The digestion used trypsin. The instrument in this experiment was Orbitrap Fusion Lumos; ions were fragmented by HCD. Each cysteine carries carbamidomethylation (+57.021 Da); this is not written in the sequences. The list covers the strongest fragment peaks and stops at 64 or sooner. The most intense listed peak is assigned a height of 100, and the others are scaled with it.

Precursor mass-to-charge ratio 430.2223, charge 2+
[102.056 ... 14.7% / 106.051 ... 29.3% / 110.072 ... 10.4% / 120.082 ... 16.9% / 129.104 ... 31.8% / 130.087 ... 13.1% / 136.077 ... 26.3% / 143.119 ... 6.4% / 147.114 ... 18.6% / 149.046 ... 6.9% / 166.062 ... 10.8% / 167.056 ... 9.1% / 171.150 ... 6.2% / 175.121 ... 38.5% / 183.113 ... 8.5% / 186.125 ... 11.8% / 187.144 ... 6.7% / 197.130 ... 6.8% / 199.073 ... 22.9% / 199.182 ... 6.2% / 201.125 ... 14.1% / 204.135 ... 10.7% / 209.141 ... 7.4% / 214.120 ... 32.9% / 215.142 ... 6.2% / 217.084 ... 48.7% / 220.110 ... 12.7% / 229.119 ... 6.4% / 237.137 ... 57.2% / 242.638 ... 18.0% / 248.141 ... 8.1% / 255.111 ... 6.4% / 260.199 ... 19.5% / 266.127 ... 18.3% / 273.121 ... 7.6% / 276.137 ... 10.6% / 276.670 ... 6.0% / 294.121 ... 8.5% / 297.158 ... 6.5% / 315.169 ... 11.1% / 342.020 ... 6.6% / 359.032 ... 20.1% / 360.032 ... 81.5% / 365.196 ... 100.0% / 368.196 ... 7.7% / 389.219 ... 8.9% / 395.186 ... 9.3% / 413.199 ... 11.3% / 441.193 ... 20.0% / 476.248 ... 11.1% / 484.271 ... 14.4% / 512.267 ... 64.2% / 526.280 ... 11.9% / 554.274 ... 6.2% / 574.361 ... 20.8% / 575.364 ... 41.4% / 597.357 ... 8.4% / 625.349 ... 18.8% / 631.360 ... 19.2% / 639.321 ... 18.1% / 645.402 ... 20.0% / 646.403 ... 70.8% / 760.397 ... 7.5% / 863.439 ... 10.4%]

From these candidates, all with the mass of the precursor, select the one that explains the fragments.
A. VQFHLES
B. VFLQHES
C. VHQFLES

(C)

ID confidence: probable, 95%
Annotated peaks:
106.051  y1+
237.137  b2+
365.196  b3+
512.267  b4+
625.349  b5+
217.084  y2-H2O+
209.141  a2+
484.271  a4+
597.357  a5+
389.219  internal QFL
413.199  internal HQF
526.280  internal HQFL
102.056  E immonium
110.072  H immonium
120.082  F immonium